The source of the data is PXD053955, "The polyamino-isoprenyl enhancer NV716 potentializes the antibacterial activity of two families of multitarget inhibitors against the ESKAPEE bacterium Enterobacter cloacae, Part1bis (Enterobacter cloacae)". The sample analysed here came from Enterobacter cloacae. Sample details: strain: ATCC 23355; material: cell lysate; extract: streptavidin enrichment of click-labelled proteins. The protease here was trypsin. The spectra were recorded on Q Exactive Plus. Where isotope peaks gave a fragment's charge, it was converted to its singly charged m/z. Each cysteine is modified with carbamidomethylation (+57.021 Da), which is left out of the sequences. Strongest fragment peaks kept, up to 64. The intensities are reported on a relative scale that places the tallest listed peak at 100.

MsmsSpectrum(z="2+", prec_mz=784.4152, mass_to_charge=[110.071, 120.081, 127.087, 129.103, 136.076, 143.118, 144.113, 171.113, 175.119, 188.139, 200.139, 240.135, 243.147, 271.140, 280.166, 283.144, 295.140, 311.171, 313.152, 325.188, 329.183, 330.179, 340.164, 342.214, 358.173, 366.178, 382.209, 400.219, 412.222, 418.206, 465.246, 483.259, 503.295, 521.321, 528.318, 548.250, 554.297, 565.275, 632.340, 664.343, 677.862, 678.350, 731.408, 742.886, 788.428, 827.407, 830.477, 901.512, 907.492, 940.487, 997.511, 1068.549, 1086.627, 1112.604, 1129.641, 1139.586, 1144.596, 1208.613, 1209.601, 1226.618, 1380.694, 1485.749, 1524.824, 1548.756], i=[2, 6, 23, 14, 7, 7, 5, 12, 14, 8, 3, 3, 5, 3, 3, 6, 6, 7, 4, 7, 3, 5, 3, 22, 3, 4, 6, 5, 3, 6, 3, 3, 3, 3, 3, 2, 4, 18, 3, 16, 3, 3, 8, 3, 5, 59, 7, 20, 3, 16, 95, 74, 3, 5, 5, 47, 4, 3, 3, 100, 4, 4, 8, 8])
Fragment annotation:
| m/z | ion |
|---|---|
| 175.119 | y1+ |
| 418.206 | y3+ |
| 565.275 | y4+ |
| 664.343 | y5+ |
| 827.407 | y6+ |
| 940.487 | y7+ |
| 997.511 | y8+ |
| 1068.549 | y9+ |
| 1139.586 | y10+ |
| 1226.618 | y11+ |
| 171.113 | b2+ |
| 342.214 | b3+ |
| 548.250 | y4-NH3+ |
| 1208.613 | y11-H2O+ |
| 1209.601 | y11-NH3+ |
| 1380.694 | y12-NH3+ |
| 325.188 | b3-NH3+ |
| 412.222 | b4-NH3+ |
| 483.259 | b5-NH3+ |
| 554.297 | b6-NH3+ |
| 143.118 | a2+ |
| 243.147 | internal AK[Carbamyl] |
| 330.179 | internal AK[Carbamyl]S |
| 120.081 | Imm-F |
| 136.076 | Imm-Y |
Sequence: VAK[Carbamyl]SAAGIYVFNER
Posterior probability: 90%
Close rivals: n/a
Modified residues: carbamylation on K3 | Theoretical neutral mass: 1566.8154 Da | Mass error: +0.3 ppm | Intensity explained: 72% | Source protein: Oxygen-insensitive NAD(P)H nitroreductase (nfsB, A0A7H8UKH5) | Position in protein: 60-73 | Species: Enterobacter cloacae | Neutral mass: 1566.816 Da | Residues the ladder does not order: V1-A2, N12-E13